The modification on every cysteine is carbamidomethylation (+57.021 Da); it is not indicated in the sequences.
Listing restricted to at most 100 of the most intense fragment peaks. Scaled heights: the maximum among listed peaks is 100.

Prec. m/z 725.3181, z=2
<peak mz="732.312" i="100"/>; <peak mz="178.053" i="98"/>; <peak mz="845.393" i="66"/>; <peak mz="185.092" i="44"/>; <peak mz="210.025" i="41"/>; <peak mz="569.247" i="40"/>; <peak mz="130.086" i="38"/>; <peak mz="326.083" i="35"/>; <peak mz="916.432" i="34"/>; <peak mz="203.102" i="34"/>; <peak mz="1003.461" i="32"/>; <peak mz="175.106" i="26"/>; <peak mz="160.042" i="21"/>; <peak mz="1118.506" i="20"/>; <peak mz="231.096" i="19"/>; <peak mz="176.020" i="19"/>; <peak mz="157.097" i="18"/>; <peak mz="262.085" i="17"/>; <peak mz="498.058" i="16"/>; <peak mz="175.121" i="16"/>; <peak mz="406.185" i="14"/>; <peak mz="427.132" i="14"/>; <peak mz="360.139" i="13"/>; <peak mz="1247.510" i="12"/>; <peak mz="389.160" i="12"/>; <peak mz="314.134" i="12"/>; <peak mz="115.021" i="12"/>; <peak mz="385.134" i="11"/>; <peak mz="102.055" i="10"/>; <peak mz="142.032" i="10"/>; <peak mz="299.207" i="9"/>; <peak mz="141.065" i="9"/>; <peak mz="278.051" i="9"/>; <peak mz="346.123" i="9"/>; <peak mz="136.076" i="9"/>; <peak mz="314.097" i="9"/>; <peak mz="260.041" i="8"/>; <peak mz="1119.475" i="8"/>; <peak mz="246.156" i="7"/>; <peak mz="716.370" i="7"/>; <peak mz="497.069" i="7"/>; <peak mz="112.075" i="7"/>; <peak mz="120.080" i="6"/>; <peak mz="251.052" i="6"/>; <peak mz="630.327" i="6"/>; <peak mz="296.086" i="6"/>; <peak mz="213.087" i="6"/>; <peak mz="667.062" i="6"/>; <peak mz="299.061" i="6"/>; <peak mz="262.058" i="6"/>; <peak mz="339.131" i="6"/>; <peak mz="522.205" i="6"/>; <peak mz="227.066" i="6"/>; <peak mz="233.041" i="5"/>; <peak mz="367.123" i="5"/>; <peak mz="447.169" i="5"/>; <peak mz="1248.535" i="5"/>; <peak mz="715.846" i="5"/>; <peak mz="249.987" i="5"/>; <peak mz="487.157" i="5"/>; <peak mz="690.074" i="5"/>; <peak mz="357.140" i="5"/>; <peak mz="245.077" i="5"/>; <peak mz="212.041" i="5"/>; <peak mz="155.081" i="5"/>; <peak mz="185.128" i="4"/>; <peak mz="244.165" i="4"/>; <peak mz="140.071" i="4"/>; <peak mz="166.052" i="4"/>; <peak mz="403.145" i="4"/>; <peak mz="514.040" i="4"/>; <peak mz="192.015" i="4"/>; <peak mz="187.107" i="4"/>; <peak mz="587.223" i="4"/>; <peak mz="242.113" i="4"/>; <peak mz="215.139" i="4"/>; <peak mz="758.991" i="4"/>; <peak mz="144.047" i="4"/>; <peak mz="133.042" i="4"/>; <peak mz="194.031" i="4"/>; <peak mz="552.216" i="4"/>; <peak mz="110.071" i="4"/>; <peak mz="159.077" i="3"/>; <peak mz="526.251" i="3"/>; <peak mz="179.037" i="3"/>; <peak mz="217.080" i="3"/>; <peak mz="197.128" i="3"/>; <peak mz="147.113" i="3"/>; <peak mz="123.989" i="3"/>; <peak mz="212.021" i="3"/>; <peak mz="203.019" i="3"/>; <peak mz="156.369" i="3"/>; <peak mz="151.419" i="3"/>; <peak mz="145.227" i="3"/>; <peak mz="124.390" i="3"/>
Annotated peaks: 102.06 (immonium E), 133.04 (immonium C(cam)), 136.08 (immonium Y), 175.12 (y1), 246.16 (y2), 346.12 (internal EDT), 389.16 (y3-NH3), 406.19 (y3), 552.22 (y4-NH3), 569.25 (y4), 587.22 (b6-H2O), 732.31 (y5), 845.39 (y6), 916.43 (y7)
Best candidate: TSEDTAIYYCAR (prob. 0.75) / TSEDTALYYCAR (prob. 0.15) / TESDTAIYYCAR (prob. 0.05)
Neutral mass: 1448.622 Da

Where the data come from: The sample derives from Mus musculus. The study examines how loss of the IQ-motif protein IQCN causes sperm head defects and fertilization failure. Calmodulin was immunoprecipitated from testes of wild-type and Iqcn knockout mice (two per group) and co-precipitated proteins were quantified label-free by LC-MS to find calmodulin-binding proteins altered by IQCN loss. Conditions of this sample: strain: C57BL/6J; material: testis; time: 8 weeks of age; extract: calmodulin immunoprecipitation eluate. The peptides result from digestion with trypsin. Instrument = Q Exactive HF. Multiply charged fragments may be listed at their singly charged m/z, since the data were charge-deconvoluted.